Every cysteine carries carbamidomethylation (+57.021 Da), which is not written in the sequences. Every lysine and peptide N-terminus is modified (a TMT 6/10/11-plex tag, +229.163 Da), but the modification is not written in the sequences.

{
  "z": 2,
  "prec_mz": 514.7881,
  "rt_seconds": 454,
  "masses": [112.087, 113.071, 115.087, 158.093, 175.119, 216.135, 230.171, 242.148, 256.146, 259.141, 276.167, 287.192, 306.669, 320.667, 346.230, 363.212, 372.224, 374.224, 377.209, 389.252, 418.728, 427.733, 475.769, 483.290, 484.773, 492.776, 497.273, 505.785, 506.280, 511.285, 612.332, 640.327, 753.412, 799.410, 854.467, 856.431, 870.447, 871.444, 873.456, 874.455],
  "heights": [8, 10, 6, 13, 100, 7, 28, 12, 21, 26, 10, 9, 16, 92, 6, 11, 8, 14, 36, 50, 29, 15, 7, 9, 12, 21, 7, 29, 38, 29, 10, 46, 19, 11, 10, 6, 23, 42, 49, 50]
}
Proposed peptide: GSHELTR
P(correct): 99%
Other contenders: none close
Theoretical neutral mass: 1027.5613 Da | Bonds covered: 6 of 6 | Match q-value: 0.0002
Peak annotations:
175.119,y1
320.667,b4++
389.252,y3
640.327,b4
506.280,prec-NH3++
377.209,b5++
511.285,b3
505.785,prec-H2O++
418.728,b6-H2O++
230.171,tag ion
259.141,y2-NH3
753.412,b5
427.733,b6++
374.224,b2
158.093,y1-NH3
854.467,b6
612.332,a4
276.167,y2
287.192,b1
483.290,a3
112.087,imm R-NH3
372.224,y3-NH3
346.230,a2

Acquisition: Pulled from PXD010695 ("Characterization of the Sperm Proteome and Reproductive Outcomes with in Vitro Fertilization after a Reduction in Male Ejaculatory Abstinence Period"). Sampled organism(s): Homo sapiens. Experimental condition: material: sperm from semen; clinical group: normal. Proteolytic enzyme: trypsin. Recorded with HCD fragmentation (instrument: Orbitrap Fusion).